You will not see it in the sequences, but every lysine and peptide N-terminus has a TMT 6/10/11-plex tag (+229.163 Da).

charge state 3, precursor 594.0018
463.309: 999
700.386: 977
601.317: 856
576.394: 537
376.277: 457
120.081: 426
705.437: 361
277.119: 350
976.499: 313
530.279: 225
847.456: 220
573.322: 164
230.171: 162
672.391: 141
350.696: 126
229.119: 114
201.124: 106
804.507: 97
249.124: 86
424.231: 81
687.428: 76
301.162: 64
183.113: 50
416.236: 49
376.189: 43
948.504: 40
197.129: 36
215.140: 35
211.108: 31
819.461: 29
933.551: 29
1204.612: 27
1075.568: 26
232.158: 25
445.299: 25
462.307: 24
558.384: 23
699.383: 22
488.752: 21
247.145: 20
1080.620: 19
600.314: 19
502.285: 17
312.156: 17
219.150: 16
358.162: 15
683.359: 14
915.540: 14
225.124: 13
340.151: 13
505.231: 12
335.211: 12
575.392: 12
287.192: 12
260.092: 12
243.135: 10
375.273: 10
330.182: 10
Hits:
* GENAVFEVELSK 0.99
Calculated mass: 1778.9820 Da
Mass error: +0.9 ppm
Share of listed intensity explained: 94%
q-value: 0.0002
Source protein: Titin (sls, Q9I7U4)
Protein's organism: Drosophila melanogaster
Order taken from the database: none
Fragment assignments: y1 at 376.277 | y2 at 463.309 | y2 2+ at 232.158 | y3 at 576.394 | y4 at 705.437 | y5 at 804.507 | y6 at 933.551 | y7 at 1080.620 | b1 at 287.192 | b2 at 416.236 | b3 at 530.279 | b4 at 601.317 | b5 at 700.386 | b6 at 847.456 | b7 at 976.499 | b8 at 1075.568 | b9 at 1204.612 | y2-H2O at 445.299 | y3-H2O at 558.384 | y4-H2O at 687.428 | y6-H2O at 915.540 | b5-NH3 at 683.359 | a3 at 502.285 | a4 at 573.322 | a5 at 672.391 | a6 at 819.461 | a7 at 948.504 | internal LS-H2O at 183.113 | internal LS at 201.124 | internal EV-H2O at 211.108 | internal EL-CO at 215.140 | internal VF-CO at 219.150 | internal EL-H2O at 225.124 | internal EV at 229.119 | internal EL at 243.135 | internal VF at 247.145 | internal FE-CO at 249.124 | internal FE at 277.119 | internal EVE-H2O at 340.151 | internal EVE at 358.162 | internal VFE at 376.189 | internal FEVE at 505.231 | immonium F at 120.081 | intact tag at 230.171

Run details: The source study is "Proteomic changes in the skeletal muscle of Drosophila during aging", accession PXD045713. Derived from Drosophila melanogaster. The sample: run type: fraction series; strain: w1118; material: thorax (skeletal muscle), male; mixed conditions: age 1 week and 8 weeks; fraction: 12. Enzyme: trypsin. The instrument in this experiment was Orbitrap Fusion; ions were fragmented by HCD.